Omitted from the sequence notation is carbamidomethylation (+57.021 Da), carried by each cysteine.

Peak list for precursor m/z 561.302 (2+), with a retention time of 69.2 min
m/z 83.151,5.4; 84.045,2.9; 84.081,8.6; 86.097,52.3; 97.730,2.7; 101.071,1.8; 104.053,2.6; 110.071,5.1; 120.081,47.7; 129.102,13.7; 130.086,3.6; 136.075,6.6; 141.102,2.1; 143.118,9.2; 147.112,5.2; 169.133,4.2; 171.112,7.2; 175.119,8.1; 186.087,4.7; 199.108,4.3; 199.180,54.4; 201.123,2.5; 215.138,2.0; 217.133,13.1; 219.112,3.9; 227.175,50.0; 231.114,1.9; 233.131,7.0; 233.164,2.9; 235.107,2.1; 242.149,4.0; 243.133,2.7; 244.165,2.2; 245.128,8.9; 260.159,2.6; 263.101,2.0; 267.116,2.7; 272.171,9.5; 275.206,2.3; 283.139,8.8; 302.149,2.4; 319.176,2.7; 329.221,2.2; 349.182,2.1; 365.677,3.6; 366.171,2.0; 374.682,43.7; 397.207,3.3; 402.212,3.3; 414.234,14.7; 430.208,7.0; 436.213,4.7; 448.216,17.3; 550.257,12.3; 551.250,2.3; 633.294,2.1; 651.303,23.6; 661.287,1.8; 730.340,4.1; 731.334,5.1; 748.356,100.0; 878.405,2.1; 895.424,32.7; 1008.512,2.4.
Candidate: LLFPTNSSSR [0.99]
Elemental formula: C49H80N14O16; Intensity explained: 74%; Measured neutral mass: 1120.589 Da
Annotated peaks: y1 = 175.119, y3 = 349.182, y4 = 436.213, y5 = 550.257, y6 = 651.303, y7 = 748.356, y7 2+ = 374.682, y8 = 895.424, y8 2+ = 448.216, y9 = 1008.512, b2 = 227.175, y5-NH3 2+ = 267.116, y6-H2O = 633.294, y7-H2O = 730.340, y7-NH3 = 731.334, y7-H2O 2+ = 365.677, y7-NH3 2+ = 366.171, y8-NH3 = 878.405, a2 = 199.180, int(PT-CO) = 171.112, int(PT) = 199.108, int(FP-CO) = 217.133, int(FP) = 245.128, imm L/I = 86.097, imm F = 120.081

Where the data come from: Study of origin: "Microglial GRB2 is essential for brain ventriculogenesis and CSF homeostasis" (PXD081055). Source organism: Mus musculus. The sample: material: whole brain; genotype: microglia-specific Grb2 knockout (Cx3cr1-Cre Grb2 fl/fl); health: hydrocephalus. Cleaved with trypsin. Fragmentation was carried out by HCD, with Q Exactive Plus as the instrument.